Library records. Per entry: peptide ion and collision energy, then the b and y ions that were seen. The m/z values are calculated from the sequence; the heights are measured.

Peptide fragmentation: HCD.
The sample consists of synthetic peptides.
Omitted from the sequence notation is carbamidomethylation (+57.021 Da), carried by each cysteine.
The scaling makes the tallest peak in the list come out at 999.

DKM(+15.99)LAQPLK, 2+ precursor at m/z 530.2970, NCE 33
m/z:147.113, height:509, annotation:y1
m/z:244.129, height:589, annotation:b2
m/z:260.197, height:120, annotation:y2
m/z:352.176, height:130, annotation:b6++
m/z:357.250, height:999, annotation:y3
m/z:391.165, height:110, annotation:b3
m/z:400.702, height:80, annotation:b7++
m/z:408.736, height:20, annotation:y7++
m/z:472.784, height:350, annotation:y8++
m/z:485.308, height:80, annotation:y4
m/z:504.249, height:70, annotation:b4
m/z:556.345, height:250, annotation:y5
m/z:575.286, height:60, annotation:b5
m/z:669.429, height:310, annotation:y6
m/z:703.344, height:190, annotation:b6
m/z:800.397, height:10, annotation:b7
m/z:816.465, height:320, annotation:y7
m/z:913.481, height:40, annotation:b8

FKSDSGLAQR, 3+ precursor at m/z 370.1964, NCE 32
m/z:175.119, height:320, annotation:y1
m/z:187.611, height:30, annotation:y3++
m/z:276.171, height:40, annotation:b2
m/z:283.134, height:30, annotation:b5++
m/z:303.178, height:270, annotation:y2
m/z:363.203, height:10, annotation:b3
m/z:374.215, height:999, annotation:y3
m/z:478.230, height:20, annotation:b4
m/z:487.299, height:110, annotation:y4
m/z:544.320, height:70, annotation:y5
m/z:622.283, height:90, annotation:b6
m/z:631.352, height:20, annotation:y6
m/z:833.411, height:20, annotation:y8

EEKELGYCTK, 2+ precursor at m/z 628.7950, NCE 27
m/z:147.113, height:90, annotation:y1
m/z:248.160, height:130, annotation:y2
m/z:259.092, height:60, annotation:b2
m/z:387.187, height:40, annotation:b3
m/z:408.191, height:170, annotation:y3
m/z:499.752, height:599, annotation:y8++
m/z:516.230, height:130, annotation:b4
m/z:564.274, height:210, annotation:y9++
m/z:571.254, height:100, annotation:y4
m/z:628.276, height:999, annotation:y5
m/z:741.360, height:480, annotation:y6
m/z:849.399, height:20, annotation:b7
m/z:870.403, height:400, annotation:y7
m/z:998.498, height:130, annotation:y8
m/z:1009.430, height:10, annotation:b8
m/z:1110.477, height:20, annotation:b9

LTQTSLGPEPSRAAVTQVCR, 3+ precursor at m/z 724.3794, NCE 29
m/z:175.119, height:10, annotation:y1
m/z:215.139, height:90, annotation:b2
m/z:343.198, height:30, annotation:b3
m/z:444.245, height:50, annotation:b4
m/z:531.277, height:30, annotation:b5
m/z:622.830, height:160, annotation:y11++
m/z:644.361, height:20, annotation:b6
m/z:663.324, height:30, annotation:y5
m/z:687.351, height:20, annotation:y12++
m/z:701.383, height:20, annotation:b7
m/z:735.878, height:430, annotation:y13++
m/z:762.393, height:30, annotation:y6
m/z:764.388, height:999, annotation:y14++
m/z:820.930, height:360, annotation:y15++
m/z:864.446, height:509, annotation:y16++
m/z:904.467, height:20, annotation:y8
m/z:914.970, height:599, annotation:y17++
m/z:979.000, height:250, annotation:y18++
m/z:1029.523, height:70, annotation:y19++